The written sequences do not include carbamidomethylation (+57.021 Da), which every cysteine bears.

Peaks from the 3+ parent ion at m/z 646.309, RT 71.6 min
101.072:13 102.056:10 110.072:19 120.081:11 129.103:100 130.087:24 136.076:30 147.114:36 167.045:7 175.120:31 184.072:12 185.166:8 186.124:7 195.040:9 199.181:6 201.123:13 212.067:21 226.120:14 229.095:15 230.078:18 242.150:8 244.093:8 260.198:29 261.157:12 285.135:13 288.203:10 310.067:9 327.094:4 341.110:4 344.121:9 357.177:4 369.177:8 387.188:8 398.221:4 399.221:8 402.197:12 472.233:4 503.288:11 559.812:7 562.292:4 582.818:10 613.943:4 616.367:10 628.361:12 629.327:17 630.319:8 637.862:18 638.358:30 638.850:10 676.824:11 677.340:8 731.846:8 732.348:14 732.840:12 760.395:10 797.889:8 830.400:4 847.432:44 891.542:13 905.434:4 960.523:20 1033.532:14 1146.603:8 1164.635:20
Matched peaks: 101.07 is imm. Q, 102.06 is imm. E, 129.10 is y1-H2O, 130.09 is y1-NH3, 136.08 is imm. Y, 147.11 is y1, 212.07 is b2-NH3, 229.10 is b2, 261.16 is y2, 327.09 is b3-NH3, 344.12 is b3, 357.18 is internal-DLQ, 503.29 is y4, 562.29 is y9++, 676.82 is y11++, 731.85 is y12-H2O++, 732.35 is y12-NH3++, 760.40 is y6, 830.40 is y7-NH3, 847.43 is y7, 960.52 is y8
Leading candidate: NNDLQDNYLSEQNKNK
Match confidence: 99%
Molecular formula: C79H125N25O32 | Theoretical neutral mass: 1935.8922 Da | Backbone bonds with an ion: 10 of 15 | Species: Homo sapiens | Order taken from the database: L4-Q5, D6-N7, E11-Q12, N13-K14

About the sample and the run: Sample from Homo sapiens. Experimental condition: material: cell line; strain: IOSE397. Cleavage enzyme: trypsin. Fragmentation method: HCD.